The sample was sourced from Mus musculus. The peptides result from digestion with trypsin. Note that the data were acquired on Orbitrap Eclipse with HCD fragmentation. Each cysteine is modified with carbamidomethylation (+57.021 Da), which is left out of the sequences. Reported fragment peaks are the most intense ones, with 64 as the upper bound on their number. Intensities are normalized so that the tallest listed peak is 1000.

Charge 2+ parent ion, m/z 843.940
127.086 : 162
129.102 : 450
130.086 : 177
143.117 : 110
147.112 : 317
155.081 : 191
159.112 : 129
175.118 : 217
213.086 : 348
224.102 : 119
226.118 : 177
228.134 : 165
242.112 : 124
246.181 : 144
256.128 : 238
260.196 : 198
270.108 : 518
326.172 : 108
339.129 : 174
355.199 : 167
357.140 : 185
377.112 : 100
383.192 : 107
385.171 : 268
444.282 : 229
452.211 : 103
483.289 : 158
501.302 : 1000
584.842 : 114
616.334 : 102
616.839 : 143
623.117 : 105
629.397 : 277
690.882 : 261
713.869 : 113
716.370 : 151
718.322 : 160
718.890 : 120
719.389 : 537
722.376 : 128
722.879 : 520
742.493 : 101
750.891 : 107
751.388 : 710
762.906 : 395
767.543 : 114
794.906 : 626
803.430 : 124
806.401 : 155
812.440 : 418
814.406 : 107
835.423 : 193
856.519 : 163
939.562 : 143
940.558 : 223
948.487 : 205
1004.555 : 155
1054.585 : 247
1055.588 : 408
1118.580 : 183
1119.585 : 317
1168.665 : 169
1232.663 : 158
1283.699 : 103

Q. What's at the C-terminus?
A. Lysine [K].

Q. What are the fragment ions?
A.
- y5, 501.302
- int(GPD), 270.108
- y1-H2O, 129.102
- y1, 147.112
- y6, 629.397
- y10-CH4SO, 1054.585
- y4, 444.282
- y2, 260.196
- precursor-NH3^2+, 835.423
- int(SGPD), 357.140
- y10, 1118.580
- y1-NH3, 130.086
- b3-H2O, 226.118
- int(GPSL), 355.199
- y8, 856.519
- y5-H2O, 483.289
- y11^2+ isotope, 616.839
- y9-CH4SO, 939.562
- a2, 159.112
- y13^2+, 722.376
- int(SGP), 242.112
- y14-CH4SO^2+, 718.890
- int(SGP-H2O), 224.102
- y13-NH3^2+, 713.869
- int(PDL), 326.172
- y14^2+, 750.891
- int(GPDL), 383.192
- y11^2+, 616.334
- y7, 742.493
- int(DM(ox)N), 377.112

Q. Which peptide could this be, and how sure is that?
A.
  VSGPDLDM(ox)NLKGPSLK - 99%

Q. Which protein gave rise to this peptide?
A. AHNAK nucleoprotein (Ahnak, E9Q616), residues 5077 to 5092.

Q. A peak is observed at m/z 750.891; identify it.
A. m/z 750.891 is labelled y14^2+, which refers to the last 14 residues (GPDLDMNLKGPSLK), charge 2+.